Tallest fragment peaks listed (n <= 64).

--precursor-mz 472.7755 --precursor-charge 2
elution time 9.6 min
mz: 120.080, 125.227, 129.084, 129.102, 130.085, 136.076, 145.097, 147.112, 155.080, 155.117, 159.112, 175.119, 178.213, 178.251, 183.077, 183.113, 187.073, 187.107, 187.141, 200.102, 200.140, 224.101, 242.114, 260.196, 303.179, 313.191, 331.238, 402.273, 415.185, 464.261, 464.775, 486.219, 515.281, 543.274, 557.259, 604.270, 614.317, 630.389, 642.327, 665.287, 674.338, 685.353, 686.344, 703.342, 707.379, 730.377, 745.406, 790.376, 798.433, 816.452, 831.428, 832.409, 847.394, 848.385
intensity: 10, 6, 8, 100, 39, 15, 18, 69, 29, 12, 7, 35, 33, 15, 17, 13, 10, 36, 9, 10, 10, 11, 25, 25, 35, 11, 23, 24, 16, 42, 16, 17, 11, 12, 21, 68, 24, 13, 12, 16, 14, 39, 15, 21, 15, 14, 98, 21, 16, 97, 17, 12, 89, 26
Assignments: 147.112 is y1 +K; 260.196 is y2 +L; 331.238 is y3 +A; 402.273 is y4 +A; 630.389 is y6 +EV; 745.406 is y7 +D; 816.452 is y8 +A; 200.140 is b2 +KA; 543.274 is b5 +DEV; 614.317 is b6 +A; 685.353 is b7 +A; 798.433 is b8 +L; 129.102 is y1-H2O; 130.085 is y1-NH3; 183.113 is b2-NH3; 515.281 is a5; 464.261 is parent-NH3 2+; 415.185 is int. ADEV
Ranking:
- KADEVAALK (0.99)
PTMs: none
Theoretical neutral mass: 943.5338 Da
Precursor mass error: +2.8 ppm
Explained intensity: 47%
Source protein: Uncharacterized protein (I4F81_005938, A0ACC3C0Q2)
Measured neutral mass: 943.536 Da
Order taken from the database: E4-V5

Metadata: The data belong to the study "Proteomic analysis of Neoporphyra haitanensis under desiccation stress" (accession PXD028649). The sample was taken from Pyropia haitanensis. Recorded for this sample: material: thalli; treatment: hydrated (control). Digested with trypsin. MS instrument: Orbitrap Fusion Lumos | fragmentation: HCD.